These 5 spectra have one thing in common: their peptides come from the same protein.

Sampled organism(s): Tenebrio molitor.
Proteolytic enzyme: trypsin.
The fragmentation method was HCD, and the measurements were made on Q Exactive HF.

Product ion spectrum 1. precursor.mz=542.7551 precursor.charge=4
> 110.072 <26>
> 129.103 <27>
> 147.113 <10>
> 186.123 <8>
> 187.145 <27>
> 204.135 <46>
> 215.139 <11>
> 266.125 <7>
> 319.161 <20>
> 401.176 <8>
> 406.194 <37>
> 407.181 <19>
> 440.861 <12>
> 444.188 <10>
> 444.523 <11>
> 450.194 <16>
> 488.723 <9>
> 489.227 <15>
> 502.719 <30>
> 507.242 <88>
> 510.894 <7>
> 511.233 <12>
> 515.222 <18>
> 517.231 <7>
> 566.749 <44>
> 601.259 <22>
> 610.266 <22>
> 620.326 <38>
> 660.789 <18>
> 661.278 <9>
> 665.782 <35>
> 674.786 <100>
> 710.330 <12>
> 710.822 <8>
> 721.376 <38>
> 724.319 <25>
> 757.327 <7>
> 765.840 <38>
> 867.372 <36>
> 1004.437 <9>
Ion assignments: y1 (147.113) | y2 (204.135) | y3 (319.161) | y4 (406.194) | y5 (507.242) | y6 (620.326) | y7 (721.376) | b4 (515.222) | b7 (867.372) | b8 (1004.437) | b8++ (502.719) | b9++ (566.749) | b10++ (610.266) | b10+++ (407.181) | b11++ (674.786) | b11+++ (450.194) | b12++ (724.319) | y1-H2O (129.103) | y2-H2O (186.123) | y5-H2O (489.227) | b10-H2O++ (601.259) | b11-H2O++ (665.782) | b13-H2O++ (765.840) | TL-CO internal (187.145) | TL internal (215.139) | HQ internal (266.125) | immonium H (110.072)
Putative peptide: RNEDNTHHQSEVTLTSDGK [0.99]

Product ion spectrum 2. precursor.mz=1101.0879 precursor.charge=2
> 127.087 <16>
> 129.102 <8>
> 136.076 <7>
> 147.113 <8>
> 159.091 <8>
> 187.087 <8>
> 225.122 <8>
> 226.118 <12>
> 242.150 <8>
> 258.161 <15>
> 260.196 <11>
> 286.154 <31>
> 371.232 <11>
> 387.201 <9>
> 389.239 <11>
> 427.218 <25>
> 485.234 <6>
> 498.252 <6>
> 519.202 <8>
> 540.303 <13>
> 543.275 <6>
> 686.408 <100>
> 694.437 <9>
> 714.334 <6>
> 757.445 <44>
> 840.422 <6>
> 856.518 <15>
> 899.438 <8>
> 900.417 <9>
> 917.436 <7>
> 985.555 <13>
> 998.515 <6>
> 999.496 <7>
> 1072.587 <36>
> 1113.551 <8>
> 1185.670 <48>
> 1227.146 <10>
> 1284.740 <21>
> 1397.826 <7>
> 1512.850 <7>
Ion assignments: y1 (147.113) | y2 (260.196) | y3 (389.239) | y6 (686.408) | y7 (757.445) | y8 (856.518) | y9 (985.555) | y10 (1072.587) | y11 (1185.670) | y12 (1284.740) | y13 (1397.826) | y14 (1512.850) | b2 (286.154) | b3 (387.201) | b8 (917.436) | y1-H2O (129.102) | y3-H2O (371.232) | b8-NH3 (900.417) | a2 (258.161) | PSIE internal (427.218) | PSIEI internal (540.303) | immonium W (159.091)
Putative peptide: VWTSNTDLVLSEVAPSIEIK [0.99]

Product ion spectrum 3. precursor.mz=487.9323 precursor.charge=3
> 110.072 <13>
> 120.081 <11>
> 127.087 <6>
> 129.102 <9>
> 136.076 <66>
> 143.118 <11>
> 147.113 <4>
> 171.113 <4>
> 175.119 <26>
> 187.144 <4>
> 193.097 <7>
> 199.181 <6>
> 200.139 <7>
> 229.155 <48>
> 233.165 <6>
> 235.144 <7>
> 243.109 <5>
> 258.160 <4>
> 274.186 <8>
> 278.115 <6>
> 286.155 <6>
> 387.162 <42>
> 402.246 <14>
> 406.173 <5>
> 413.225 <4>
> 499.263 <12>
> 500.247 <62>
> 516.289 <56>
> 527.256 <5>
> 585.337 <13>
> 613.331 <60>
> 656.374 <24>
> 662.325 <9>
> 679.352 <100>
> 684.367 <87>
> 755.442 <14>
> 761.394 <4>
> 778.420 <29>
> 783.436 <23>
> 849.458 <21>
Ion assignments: y1 (175.119) | y2 (274.186) | y3 (402.246) | y4 (516.289) | y5 (679.352) | y6 (778.420) | y7 (849.458) | b3 (387.162) | b4 (500.247) | b5 (613.331) | b6 (684.367) | b7 (783.436) | y4-NH3 (499.263) | y5-NH3 (662.325) | y6-NH3 (761.394) | a5 (585.337) | a6 (656.374) | a7 (755.442) | AV-CO internal (143.118) | AV internal (171.113) | NQ internal (243.109) | YN internal (278.115) | YNQ internal (406.173) | immonium Y (136.076)
Putative peptide: RDDLLAVYNQVR [0.99]

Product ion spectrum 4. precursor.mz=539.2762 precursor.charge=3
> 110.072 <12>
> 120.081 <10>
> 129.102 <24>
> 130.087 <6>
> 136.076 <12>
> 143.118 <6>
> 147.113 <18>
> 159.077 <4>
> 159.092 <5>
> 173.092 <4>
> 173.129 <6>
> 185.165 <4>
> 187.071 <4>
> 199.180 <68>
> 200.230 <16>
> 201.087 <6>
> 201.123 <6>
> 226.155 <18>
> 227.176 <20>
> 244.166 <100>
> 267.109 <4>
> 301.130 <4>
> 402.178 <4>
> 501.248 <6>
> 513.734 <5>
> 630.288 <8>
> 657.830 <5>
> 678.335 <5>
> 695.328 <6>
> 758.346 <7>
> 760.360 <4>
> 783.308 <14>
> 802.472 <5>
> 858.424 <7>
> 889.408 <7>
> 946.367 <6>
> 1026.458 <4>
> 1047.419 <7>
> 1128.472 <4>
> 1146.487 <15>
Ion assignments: y1 (147.113) | y2 (244.166) | y6 (760.360) | y7 (889.408) | y8 (1026.458) | y8++ (513.734) | y11++ (695.328) | b2 (227.176) | y1-H2O (129.102) | y1-NH3 (130.087) | y2-H2O (226.155) | a2 (199.180) | VT-CO internal (173.129) | VT internal (201.123) | HE internal (267.109) | YH internal (301.130) | TYH internal (402.178) | VTYH internal (501.248) | immonium H (110.072) | immonium Y (136.076) | immonium W (159.092)
Putative peptide: LIVTYHEQWSDPK [0.99]

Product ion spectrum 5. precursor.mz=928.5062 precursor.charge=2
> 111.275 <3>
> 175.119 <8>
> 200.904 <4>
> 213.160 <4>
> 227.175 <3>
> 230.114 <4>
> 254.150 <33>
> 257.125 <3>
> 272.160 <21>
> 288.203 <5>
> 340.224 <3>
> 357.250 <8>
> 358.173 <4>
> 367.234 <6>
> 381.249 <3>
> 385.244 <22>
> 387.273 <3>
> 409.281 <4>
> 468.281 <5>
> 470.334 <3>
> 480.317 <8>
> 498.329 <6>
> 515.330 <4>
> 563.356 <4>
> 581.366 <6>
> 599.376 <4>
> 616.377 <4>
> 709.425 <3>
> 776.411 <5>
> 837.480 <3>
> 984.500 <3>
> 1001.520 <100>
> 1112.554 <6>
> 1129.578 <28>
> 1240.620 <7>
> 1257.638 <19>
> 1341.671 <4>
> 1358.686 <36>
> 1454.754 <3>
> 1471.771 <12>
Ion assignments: y1 (175.119) | y2 (288.203) | y3 (387.273) | y4 (515.330) | y5 (616.377) | y6 (776.411) | y8 (1001.520) | y9 (1129.578) | y10 (1257.638) | y11 (1358.686) | y12 (1471.771) | b3 (272.160) | b4 (385.244) | b5 (498.329) | b6 (599.376) | y8-NH3 (984.500) | y9-NH3 (1112.554) | y12-NH3 (1454.754) | b3-H2O (254.150) | b4-H2O (367.234) | b5-H2O (480.317) | b6-H2O (581.366) | b7-H2O (709.425) | b8-H2O (837.480) | a4 (357.250) | a5 (470.334) | VL internal (213.160) | LL internal (227.175) | TQ internal (230.114) | QQ internal (257.125) | TQQ internal (358.173)
Putative peptide: ATVLLTQQPQC[Carbamidomethyl]TQVLR [0.99]

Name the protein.
Apolipophorin (GEV33_014302, A0A8J6LD42).